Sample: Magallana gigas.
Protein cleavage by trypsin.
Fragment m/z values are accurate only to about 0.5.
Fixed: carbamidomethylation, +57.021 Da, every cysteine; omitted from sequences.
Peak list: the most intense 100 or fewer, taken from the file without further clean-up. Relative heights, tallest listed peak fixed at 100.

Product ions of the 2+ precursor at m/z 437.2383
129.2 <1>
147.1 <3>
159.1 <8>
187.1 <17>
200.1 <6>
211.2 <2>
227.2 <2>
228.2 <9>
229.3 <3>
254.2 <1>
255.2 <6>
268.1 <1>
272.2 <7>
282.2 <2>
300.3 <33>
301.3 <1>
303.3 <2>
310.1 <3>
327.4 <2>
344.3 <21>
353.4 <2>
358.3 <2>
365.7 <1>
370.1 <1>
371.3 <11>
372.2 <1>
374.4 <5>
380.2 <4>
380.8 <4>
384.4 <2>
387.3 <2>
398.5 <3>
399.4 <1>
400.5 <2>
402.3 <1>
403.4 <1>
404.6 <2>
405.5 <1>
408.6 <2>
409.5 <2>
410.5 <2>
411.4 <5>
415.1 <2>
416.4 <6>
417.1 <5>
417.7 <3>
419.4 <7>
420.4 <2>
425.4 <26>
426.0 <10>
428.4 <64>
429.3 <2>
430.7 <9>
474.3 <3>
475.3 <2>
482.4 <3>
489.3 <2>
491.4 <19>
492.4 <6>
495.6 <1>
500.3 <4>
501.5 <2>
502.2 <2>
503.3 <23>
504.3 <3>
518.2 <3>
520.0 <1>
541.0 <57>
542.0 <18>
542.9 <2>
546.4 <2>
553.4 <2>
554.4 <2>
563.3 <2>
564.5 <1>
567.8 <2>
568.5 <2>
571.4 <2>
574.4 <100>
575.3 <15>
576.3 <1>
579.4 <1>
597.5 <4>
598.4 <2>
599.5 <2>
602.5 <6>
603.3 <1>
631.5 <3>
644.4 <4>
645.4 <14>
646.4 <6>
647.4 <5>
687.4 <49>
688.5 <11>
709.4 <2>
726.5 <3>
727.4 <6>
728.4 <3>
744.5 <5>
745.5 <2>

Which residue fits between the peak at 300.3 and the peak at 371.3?
A residue mass of 71.0, that of alanine (A), matches the observed gap of 71.0.

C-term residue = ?
Lysine, K.

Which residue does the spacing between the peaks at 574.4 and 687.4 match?
The gap comes to 113.0. The residue that fits is leucine or isoleucine (L/I), residue mass 113.1.

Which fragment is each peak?
y1: 147.1
y3: 303.3
y5: 503.3
y6: 574.4
y7: 687.4
y7^2+: 344.3
b2: 187.1
b3: 300.3
b4: 371.3
b5: 500.3
b8: 727.4
y2-H2O: 228.2
b3-H2O: 282.2
a2: 159.1
a3: 272.2
prec-H2O^2+: 428.4
b4 iso1: 372.2
y5 iso1: 504.3
y6 iso1: 575.3
y7 iso1: 688.5
b8 iso1: 728.4

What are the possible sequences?
  DALAEAGVK	almost certain

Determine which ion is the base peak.
The peak at m/z 574.4 is y6: the last 6 residues (AEAGVK), charge 1+.

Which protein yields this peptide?
Golgi membrane protein 1 (CGI_10021343, K1R065), residues 358 to 366 (shared; other genes: 1).